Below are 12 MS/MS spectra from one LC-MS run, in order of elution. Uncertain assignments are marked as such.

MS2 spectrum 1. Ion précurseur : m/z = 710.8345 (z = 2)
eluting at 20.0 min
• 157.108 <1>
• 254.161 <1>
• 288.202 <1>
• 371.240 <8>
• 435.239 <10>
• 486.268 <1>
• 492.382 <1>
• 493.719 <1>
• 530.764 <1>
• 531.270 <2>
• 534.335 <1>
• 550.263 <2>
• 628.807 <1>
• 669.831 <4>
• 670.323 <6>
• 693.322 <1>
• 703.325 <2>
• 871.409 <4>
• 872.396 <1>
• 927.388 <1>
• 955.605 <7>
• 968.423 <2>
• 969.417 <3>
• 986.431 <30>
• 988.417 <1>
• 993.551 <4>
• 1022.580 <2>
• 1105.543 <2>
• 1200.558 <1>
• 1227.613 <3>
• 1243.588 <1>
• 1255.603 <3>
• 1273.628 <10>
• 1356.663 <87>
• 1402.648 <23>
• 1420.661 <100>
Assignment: RPYHTTDDLRM(ox) - fairly high
Calculated mass: 1419.6565 Da; Mass error: -1.4 ppm; Matched intensity: 51%; Protein match: Genetic suppressor element 1 (GSE1, Q14687)
What each peak is: prec 1420.661 | b8 986.431 | y3 435.239 | y3-CH4SO 371.240 | b7 871.409 | b10 1255.603 | b8-NH3 969.417 | a10 1227.613 | y4 550.263 | b8-H2O 968.423 | b8^2+ 493.719 | y4-CH4SO 486.268 | y10-CH4SO 1200.558 | b2 254.161

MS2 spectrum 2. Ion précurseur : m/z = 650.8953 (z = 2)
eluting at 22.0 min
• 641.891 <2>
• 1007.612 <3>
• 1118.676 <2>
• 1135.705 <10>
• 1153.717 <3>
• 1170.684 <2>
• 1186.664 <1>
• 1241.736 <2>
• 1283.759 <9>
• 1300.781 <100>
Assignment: RPRLKQVEKF - low
What each peak is: prec 1300.781 | b9 1135.705 | b8 1007.612 | prec-H2O^2+ 641.891 | b9-NH3 1118.676

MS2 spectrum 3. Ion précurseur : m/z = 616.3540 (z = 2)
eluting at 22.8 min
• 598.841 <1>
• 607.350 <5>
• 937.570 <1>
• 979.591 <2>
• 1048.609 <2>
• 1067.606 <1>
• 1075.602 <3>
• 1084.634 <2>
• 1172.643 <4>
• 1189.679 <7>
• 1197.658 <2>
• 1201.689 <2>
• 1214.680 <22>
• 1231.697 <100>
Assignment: RPASAALRRSF - low
What each peak is: prec 1231.697 | prec-H2O^2+ 607.350 | y10 1075.602 | b9 979.591 | b10-H2O 1048.609

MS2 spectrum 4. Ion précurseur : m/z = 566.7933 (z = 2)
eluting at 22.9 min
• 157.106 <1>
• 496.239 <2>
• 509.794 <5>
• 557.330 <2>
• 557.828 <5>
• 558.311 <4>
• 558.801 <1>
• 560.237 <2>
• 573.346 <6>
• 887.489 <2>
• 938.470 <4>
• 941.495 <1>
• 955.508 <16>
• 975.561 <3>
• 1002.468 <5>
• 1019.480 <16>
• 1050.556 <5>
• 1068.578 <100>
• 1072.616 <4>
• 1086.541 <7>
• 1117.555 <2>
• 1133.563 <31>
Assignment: IPSM(ox)DRREL - fairly high
Calculated mass: 1131.5706 Da; Mass error: +1.2 ppm; Matched intensity: 14%; Protein match: Tetratricopeptide repeat protein 14 (TTC14, Q96N46)
What each peak is: y8 1019.480 | y4 573.346 | y8-NH3 1002.468 | b5 560.237 | b5-CH4SO 496.239

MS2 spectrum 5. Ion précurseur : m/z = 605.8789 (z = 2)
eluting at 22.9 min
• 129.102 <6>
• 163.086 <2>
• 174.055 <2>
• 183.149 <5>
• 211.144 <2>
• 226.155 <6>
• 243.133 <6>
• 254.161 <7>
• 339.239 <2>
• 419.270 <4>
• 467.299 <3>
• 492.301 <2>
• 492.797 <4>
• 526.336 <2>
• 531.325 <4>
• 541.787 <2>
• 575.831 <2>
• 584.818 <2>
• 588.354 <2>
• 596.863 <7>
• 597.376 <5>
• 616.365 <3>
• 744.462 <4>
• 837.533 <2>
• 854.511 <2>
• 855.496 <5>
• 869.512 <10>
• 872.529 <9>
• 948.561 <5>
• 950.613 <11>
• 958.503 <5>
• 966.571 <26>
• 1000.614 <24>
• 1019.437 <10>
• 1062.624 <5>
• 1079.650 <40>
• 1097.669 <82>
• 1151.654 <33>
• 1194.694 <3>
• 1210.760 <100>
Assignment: LPKQKKNLEL - high
Calculated mass: 1209.7445 Da; Mass error: -1.0 ppm; Matched intensity: 70%; Protein match: DmX-like protein 1 (DMXL1, Q9Y485)
What each peak is: prec 1210.760 | y9 1097.669 | b9 1079.650 | y8 1000.614 | b8 950.613 | y7 872.529 | y2-H2O 243.133 | int(PK) 226.155 | y7-NH3 855.496 | b9-NH3 1062.624 | a2 183.149 | b7^2+ 419.270 | y6 744.462 | b9-H2O^2+ 531.325 | y5 616.365 | b4 467.299 | b7 837.533 | b2 211.144 | y7-H2O 854.511 | b3 339.239 | y8-NH3^2+ 492.301

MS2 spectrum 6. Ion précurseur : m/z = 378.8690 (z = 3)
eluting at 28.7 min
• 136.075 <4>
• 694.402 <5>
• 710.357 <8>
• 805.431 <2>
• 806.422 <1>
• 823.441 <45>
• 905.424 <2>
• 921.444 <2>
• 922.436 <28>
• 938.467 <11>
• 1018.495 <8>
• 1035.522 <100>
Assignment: VPDERRYSL - high
Calculated mass: 1133.5829 Da; Mass error: +2.0 ppm; Matched intensity: 82%; Protein match: ER degradation-enhancing alpha-mannosidase-like protein 1 (EDEM1, Q92611)
What each peak is: y8 1035.522 | y6 823.441 | y7 938.467 | y8-NH3 1018.495 | y5 694.402 | imm Y 136.075 | y6-H2O 805.431 | y7-NH3 921.444 | y6-NH3 806.422

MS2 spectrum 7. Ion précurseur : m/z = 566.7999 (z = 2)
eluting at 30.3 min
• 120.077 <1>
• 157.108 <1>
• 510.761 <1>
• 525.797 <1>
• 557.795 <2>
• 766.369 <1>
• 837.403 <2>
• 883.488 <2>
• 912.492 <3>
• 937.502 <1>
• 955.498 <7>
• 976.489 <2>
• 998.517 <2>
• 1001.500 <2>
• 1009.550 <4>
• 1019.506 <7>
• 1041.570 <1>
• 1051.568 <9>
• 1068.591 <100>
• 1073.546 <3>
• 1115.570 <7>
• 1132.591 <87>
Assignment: RPERPM(ox)AFL - fairly high
Calculated mass: 1131.5859 Da; Mass error: -0.6 ppm; Matched intensity: 41%; Protein match: cAMP-dependent protein kinase type I-alpha regulatory subunit (PRKAR1A, P10644)
What each peak is: prec 1132.591 | y8-CH4SO 912.492 | b7-NH3 837.403 | prec-H2O^2+ 557.795 | y8 976.489 | b8 1001.500 | b6-NH3 766.369 | b8-CH4SO 937.502

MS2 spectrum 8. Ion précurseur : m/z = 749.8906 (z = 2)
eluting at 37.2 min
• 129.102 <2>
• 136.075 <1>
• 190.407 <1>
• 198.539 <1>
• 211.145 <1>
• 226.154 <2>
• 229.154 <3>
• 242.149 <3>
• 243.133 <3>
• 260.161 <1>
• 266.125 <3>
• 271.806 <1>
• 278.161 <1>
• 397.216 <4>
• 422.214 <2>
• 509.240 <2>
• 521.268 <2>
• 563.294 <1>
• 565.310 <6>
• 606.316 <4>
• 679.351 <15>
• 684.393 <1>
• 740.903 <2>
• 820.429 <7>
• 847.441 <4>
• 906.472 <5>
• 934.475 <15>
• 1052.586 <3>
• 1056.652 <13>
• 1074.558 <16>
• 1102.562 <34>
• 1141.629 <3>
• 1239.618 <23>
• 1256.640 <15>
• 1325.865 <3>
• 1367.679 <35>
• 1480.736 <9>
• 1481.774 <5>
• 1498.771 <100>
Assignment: (pyro)-QPRNSLPASPAHQL - fairly high
Calculated mass: 1497.7688 Da; Mass error: -1.5 ppm; Matched intensity: 73%; Protein match: Histone-lysine N-methyltransferase, H3 lysine-79 specific (DOT1L, Q8TEK3)
What each peak is: prec 1498.771 | b13 1367.679 | b11 1102.562 | b12 1239.618 | b9 934.475 | b6 679.351 | y8 820.429 | y5 565.310 | a9 906.472 | b8 847.441 | y3 397.216 | y2-NH3 243.133 | y2-H2O 242.149 | int(HQ) 266.125 | y2 260.161 | int(LP) 211.145

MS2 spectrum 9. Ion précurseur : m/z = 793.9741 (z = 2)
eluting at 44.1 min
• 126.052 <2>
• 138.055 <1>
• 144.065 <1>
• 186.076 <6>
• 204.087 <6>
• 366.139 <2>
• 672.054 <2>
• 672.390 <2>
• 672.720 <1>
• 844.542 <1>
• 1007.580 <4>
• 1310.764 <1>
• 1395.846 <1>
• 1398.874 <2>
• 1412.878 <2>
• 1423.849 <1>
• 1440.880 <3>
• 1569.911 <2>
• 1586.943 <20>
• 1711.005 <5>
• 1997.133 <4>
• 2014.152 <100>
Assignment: VTRVFKLLQNQIQ - low
What each peak is: prec 1586.943 | b12 1440.880 | a12 1412.878 | b11-NH3 1310.764 | b12-NH3 1423.849 | b7 844.542

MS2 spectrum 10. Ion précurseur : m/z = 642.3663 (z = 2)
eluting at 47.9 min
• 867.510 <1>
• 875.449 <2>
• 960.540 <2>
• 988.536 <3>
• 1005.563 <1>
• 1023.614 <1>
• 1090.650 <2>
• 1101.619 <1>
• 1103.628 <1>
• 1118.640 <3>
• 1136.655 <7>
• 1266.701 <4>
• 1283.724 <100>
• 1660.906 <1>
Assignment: YPRGVRYILF - fairly high
Calculated mass: 1282.7186 Da; Mass error: -0.5 ppm; Matched intensity: 89%; Protein match: F-box only protein 6 (FBXO6, Q9NRD1)
What each peak is: prec 1283.724 | b8-NH3 988.536 | b9 1118.640 | b7-NH3 875.449 | a9 1090.650 | y8 1023.614 | y9-NH3 1103.628 | b8 1005.563 | b9-NH3 1101.619 | y7 867.510

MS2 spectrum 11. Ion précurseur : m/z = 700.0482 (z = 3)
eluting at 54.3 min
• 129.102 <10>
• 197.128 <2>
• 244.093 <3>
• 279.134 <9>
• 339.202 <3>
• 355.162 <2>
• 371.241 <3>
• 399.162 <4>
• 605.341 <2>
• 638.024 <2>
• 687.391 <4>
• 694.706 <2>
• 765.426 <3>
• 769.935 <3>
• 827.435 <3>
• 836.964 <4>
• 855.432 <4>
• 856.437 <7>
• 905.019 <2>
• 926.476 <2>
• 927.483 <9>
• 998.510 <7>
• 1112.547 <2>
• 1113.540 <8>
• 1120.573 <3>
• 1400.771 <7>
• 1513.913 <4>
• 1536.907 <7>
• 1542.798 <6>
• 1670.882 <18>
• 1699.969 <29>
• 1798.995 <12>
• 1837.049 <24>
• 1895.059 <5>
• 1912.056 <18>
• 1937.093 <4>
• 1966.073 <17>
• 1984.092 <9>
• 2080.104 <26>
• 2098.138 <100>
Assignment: ADLKKEIEILRNLYHEN - high
Calculated mass: 2097.1219 Da; Mass error: +0.4 ppm; Matched intensity: 62%; Protein match: Tyrosine-protein kinase JAK1 (JAK1, P23458)
What each peak is: prec 2098.138 | b14 1699.969 | b15 1837.049 | y13 1670.882 | y15 1912.056 | b16 1966.073 | y14 1798.995 | b13 1536.907 | y12 1542.798 | y3 399.162 | y2-H2O 244.093 | y13-NH3^2+ 827.435 | y15^3+ 638.024

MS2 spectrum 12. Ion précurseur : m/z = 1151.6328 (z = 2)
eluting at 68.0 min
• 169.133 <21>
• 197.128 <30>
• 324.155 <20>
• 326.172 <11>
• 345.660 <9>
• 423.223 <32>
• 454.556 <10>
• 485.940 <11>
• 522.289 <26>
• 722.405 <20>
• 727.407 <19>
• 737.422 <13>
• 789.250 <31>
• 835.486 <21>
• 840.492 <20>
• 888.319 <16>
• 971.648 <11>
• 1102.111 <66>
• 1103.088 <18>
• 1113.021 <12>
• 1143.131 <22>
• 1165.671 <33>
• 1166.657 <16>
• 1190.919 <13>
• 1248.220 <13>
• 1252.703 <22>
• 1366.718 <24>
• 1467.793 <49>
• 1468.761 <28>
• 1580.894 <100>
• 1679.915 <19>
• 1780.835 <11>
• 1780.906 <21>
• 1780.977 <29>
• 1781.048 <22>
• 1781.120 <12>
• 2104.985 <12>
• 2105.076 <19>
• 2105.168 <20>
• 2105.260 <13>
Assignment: VPPEVTVLTNSPVELREPNVL - high
Calculated mass: 2301.2580 Da; Mass error: -3.0 ppm; Matched intensity: 64%; Protein match: HLA class II histocompatibility antigen, DR alpha chain (HLA-DRA, P01903)
What each peak is: y14 1580.894 | y20^2+ 1102.111 | y13 1467.793 | y10 1165.671 | b4 423.223 | b2 197.128 | y16 1780.977 | b5 522.289 | y12 1366.718 | y11 1252.703 | prec-NH3^2+ 1143.131 | a2 169.133 | b8 835.486 | y7 840.492 | b7 722.405 | int(PPE) 324.155 | y15 1679.915 | y6 727.407 | int(PEV) 326.172

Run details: The biological source of the sample is Homo sapiens. Cryomilled cell lysis, HLA-I immunoaffinity purification with W6/32, acid elution, RP-HPLC fractionation pooled into 9 pools, iRT peptides spiked; DDA LC-MS/MS on Q Exactive Plus. The sample: strain: C1R.B*07:02; material: B-lymphoblastoid cells; genotype: transfected with HLA-B*07:02; treatment: uninfected; extract: HLA class I peptides immunopurified with W6/32 antibody; fraction: pool 3. Keep in mind that nobody digested this sample with a protease before measuring it.